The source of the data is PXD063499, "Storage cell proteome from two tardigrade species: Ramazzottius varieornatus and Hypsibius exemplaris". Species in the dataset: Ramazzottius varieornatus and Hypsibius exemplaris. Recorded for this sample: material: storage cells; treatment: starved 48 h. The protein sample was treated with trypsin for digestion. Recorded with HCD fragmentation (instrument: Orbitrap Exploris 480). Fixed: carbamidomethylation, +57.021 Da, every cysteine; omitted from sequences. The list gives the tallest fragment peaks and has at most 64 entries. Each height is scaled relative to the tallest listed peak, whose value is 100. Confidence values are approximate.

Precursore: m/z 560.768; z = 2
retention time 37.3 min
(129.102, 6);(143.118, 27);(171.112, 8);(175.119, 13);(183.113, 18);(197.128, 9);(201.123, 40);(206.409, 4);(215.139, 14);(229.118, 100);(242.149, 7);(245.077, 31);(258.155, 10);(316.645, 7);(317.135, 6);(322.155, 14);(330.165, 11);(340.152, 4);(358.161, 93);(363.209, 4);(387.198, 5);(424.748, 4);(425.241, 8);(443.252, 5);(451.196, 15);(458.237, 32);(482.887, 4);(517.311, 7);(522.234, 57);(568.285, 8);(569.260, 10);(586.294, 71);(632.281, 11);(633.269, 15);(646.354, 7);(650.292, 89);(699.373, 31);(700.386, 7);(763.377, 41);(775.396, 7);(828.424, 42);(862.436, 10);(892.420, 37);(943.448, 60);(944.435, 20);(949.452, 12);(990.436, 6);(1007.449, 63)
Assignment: IDEIQAEM[+15.9949]R [99%]
Modified residues: oxidation on M8
Molecular formula: C45H77N13O18S
Theoretical neutral mass: 1119.5230 Da
Observed mass: 1119.521 Da
Matched peaks:
mz,ion
229.118,b2
358.161,b3
650.292,y5
586.294,y5-CH4SO
1007.449,y8
943.448,y8-CH4SO
522.234,y4
828.424,y7-CH4SO
763.377,y6
201.123,a2
892.420,y7
458.237,y4-CH4SO
245.077,internal-DE
451.196,y3
633.269,y5-NH3
322.155,y2
175.119,y1
632.281,y5-H2O
330.165,a3
258.155,y2-CH4SO
242.149,internal-IQ
316.645,y5-H2O²⁺
317.135,y5-NH3²⁺
387.198,y3-CH4SO
340.152,b3-H2O